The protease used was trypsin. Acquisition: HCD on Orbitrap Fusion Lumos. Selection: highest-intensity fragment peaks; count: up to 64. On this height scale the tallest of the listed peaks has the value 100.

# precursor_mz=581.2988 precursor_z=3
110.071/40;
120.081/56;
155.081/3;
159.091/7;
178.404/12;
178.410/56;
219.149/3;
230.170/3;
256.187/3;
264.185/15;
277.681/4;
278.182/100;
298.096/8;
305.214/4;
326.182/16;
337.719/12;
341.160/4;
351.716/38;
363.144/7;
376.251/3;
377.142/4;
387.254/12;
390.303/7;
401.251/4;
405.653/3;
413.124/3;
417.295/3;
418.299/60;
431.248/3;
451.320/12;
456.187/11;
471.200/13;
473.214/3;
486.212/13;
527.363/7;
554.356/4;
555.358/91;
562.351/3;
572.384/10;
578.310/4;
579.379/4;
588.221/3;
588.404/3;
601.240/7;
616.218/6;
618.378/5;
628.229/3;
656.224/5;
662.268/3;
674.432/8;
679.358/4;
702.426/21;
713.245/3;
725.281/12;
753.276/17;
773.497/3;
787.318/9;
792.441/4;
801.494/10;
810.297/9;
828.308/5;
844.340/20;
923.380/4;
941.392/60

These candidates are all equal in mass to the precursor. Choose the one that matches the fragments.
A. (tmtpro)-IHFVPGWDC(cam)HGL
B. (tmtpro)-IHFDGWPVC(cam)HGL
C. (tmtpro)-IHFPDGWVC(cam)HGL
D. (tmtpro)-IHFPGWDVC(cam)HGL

Option A, (tmtpro)-IHFVPGWDC(cam)HGL. b and y ions matched to peaks: 14 for A, 7 for B, 7 for C and 7 for D.

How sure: confident, 99%
Annotated peaks: {"imm. H": 110.071, "imm. F": 120.081, "internal-PG": 155.081, "imm. W": 159.091, "b2^2": 278.182, "internal-C(cam)H": 298.096, "intact tag": 305.214, "y3": 326.182, "internal-PGW": 341.160, "b3^2": 351.716, "a1": 390.303, "b4^2": 401.251, "internal-DC(cam)H": 413.124, "b1": 418.299, "internal-PGWD": 456.187, "y8^2": 471.200, "y4": 486.212, "a2": 527.363, "b2": 555.358, "y5": 601.240, "internal-PGWDC(cam)": 616.218, "a3": 674.432, "b3": 702.426, "internal-PGWDC(cam)H": 753.276, "a4": 773.497, "y6": 787.318, "b4": 801.494, "y7": 844.340, "y8-18": 923.380, "y8": 941.392}